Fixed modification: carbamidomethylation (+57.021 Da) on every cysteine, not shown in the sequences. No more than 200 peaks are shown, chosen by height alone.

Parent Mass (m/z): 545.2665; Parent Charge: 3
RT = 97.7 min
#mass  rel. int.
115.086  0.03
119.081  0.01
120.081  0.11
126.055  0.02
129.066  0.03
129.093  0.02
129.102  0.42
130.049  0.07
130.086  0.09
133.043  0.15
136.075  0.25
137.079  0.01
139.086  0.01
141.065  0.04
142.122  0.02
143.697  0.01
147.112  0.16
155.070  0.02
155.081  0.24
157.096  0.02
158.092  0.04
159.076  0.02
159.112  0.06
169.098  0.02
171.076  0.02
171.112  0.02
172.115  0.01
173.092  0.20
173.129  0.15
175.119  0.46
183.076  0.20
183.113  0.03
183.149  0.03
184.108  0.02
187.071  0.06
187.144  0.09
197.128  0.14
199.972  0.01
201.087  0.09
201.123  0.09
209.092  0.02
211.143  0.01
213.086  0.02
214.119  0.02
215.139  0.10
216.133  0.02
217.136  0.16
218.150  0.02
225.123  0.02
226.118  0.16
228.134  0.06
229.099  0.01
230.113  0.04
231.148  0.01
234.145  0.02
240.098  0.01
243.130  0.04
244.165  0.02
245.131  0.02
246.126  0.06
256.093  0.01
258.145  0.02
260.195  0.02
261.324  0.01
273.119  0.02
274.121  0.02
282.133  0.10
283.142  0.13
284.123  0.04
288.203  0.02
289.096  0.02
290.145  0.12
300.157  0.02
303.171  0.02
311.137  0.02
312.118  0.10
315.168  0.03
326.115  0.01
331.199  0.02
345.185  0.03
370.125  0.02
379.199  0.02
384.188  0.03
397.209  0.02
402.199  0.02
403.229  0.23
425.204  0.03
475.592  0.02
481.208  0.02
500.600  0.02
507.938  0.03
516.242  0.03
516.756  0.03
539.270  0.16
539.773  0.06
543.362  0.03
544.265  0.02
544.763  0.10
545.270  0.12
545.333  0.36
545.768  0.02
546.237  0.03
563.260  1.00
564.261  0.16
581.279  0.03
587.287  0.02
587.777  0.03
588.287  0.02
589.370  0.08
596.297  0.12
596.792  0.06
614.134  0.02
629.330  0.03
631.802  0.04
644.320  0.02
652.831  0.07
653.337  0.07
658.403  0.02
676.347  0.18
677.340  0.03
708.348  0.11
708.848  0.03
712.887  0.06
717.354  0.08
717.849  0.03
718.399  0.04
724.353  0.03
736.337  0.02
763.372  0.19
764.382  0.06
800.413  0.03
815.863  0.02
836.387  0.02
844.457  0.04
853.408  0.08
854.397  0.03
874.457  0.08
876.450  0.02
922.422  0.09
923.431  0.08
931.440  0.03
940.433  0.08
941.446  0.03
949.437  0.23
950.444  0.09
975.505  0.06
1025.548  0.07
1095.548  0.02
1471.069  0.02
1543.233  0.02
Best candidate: EAELNKGESICIDR
Assignment confidence: 0.99
Mods: only the fixed ones | Molecular formula: C66H112N20O26S | Matched intensity: 50% | Protein match: Mitochondrial import inner membrane translocase subunit (TRIADDRAFT_18962, B3RJD4) | Residues: 47-60 | Measured neutral mass: 1632.778 Da
Peak annotations:
- y1+, 175.119
- y2+, 290.145
- y3+, 403.229
- y4+, 563.260
- y4++, 282.133
- y5+, 676.347
- y6+, 763.372
- y8+, 949.437
- y9++, 539.270
- y10++, 596.297
- y11++, 652.831
- y12++, 717.354
- b2+, 201.087
- y1-NH3+, 158.092
- y2-NH3+, 273.119
- y10-H2O++, 587.287
- y10-NH3++, 587.777
- y11-NH3++, 644.320
- y12-H2O++, 708.348
- b2-H2O+, 183.076
- b3-H2O+, 312.118
- b4-H2O+, 425.204
- b8-H2O+, 853.408
- b9-H2O+, 940.433
- a2+, 173.092
- GE-CO internal, 159.076
- SI-CO internal, 173.129
- SI-H2O internal, 183.113
- GE internal, 187.071
- SI internal, 201.123
- LN internal, 228.134
- IC-CO internal, 246.126
- IC internal, 274.121
- KGE internal, 315.168
- KGES internal, 402.199
- imm. C(cam), 133.043
- y9++ M+1, 539.773
- y4+ M+1, 564.261
- y11++ M+1, 653.337
- y12-H2O++ M+1, 708.848
- y6+ M+1, 764.382
- y8+ M+1, 950.444

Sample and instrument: Taxon: Trichoplax sp. H2. Recorded for this sample: material: whole animals. Digestion of the proteins employed trypsin. Mass spectrometer: Q Exactive. Fragmentation method: HCD.